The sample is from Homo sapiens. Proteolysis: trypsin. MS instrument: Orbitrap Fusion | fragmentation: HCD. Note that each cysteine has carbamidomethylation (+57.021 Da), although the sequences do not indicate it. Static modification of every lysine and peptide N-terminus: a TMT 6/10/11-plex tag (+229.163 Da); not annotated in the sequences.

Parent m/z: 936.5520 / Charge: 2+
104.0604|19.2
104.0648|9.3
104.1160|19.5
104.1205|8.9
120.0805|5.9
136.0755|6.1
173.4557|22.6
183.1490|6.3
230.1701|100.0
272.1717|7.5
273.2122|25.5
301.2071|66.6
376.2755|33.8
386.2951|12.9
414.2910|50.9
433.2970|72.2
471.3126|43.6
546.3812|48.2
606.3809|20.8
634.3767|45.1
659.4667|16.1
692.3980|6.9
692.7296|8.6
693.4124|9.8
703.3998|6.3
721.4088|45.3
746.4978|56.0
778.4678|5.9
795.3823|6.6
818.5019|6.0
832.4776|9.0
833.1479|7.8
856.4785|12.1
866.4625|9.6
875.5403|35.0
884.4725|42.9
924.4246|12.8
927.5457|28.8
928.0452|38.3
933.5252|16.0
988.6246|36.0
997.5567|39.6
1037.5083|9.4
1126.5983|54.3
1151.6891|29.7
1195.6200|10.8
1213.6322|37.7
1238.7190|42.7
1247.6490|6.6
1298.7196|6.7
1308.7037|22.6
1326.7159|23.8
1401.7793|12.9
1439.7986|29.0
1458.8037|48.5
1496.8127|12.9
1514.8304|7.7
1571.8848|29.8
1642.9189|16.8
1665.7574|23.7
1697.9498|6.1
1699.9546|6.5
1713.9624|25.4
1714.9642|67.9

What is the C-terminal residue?
That is lysine (K).

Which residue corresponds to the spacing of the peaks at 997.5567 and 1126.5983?
For a gap of 129.0416, the match is glutamate (E), with residue mass 129.0426.

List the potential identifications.
1. ALGYSYLESLLGK 0.99

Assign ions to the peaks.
{"immonium Y": 136.0755, "whole tag": 230.1701, "a1": 273.2122, "b1": 301.2071, "y1": 376.2755, "a2": 386.2951, "b2": 414.2910, "y2": 433.2970, "b3": 471.3126, "y3": 546.3812, "a4": 606.3809, "b4": 634.3767, "y4": 659.4667, "a5": 693.4124, "b5-H2O": 703.3998, "b5": 721.4088, "y5": 746.4978, "a6": 856.4785, "b6-H2O": 866.4625, "y6": 875.5403, "b6": 884.4725, "p-H2O²⁺": 927.5457, "p-H2O²⁺+i": 928.0452, "y7": 988.6246, "b7": 997.5567, "b8": 1126.5983, "y8": 1151.6891, "b9-H2O": 1195.6200, "b9": 1213.6322, "y9": 1238.7190, "a10": 1298.7196, "b10-H2O": 1308.7037, "b10": 1326.7159, "y10": 1401.7793, "b11": 1439.7986, "y11": 1458.8037, "b12": 1496.8127, "y12": 1571.8848}

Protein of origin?
Ubiquitin thioesterase OTUB2 (OTUB2, Q96DC9), residues 55 to 67.